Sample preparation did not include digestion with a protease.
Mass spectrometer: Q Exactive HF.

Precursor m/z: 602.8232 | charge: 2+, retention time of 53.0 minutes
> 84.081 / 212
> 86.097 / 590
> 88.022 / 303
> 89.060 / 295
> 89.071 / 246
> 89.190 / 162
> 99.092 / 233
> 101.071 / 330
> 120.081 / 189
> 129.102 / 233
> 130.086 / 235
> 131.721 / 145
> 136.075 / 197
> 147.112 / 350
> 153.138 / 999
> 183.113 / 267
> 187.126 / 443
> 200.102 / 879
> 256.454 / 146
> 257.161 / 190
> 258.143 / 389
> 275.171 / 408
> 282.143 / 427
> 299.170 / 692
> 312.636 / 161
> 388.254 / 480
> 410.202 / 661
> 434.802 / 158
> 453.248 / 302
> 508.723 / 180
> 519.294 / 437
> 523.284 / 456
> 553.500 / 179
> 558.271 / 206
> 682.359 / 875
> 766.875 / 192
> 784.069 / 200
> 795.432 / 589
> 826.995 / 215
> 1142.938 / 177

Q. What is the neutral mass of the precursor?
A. First m/z − 1.00728, then × 2: 1203.632 Da.

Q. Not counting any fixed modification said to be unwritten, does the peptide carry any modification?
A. Reportable modification: yes; cyclisation to pyroglutamate on the N-terminus.

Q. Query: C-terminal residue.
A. Lysine, symbol K.

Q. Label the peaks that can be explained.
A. 84.08: immonium K-NH3; 86.10: immonium L/I; 101.07: immonium Q; 129.10: y1-H2O; 130.09: y1-NH3; 136.08: immonium Y; 147.11: y1; 183.11: a2; 200.10: int AQ; 257.16: y2-H2O; 258.14: y2-NH3; 275.17: y2; 282.14: b3; 299.17: int VAQ; 388.25: y3; 410.20: b4; 519.29: y4; 523.28: b5; 682.36: y5

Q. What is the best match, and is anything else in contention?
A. [Gln->pyro-Glu]-QVAQLYMIQK 99%

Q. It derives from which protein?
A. Membrane-associated phosphatidylinositol transfer protein 1 (PITPNM1, O00562), residues 18 to 27.

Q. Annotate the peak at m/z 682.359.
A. Ion: y5. m/z: 682.359. Corresponds to the last 5 residues (YMIQK), charge 1+.

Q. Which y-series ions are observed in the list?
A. y1, y2, y3, y4 and y5.

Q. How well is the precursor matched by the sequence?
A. The calculated m/z is 602.8234, so the error is -0.3 ppm.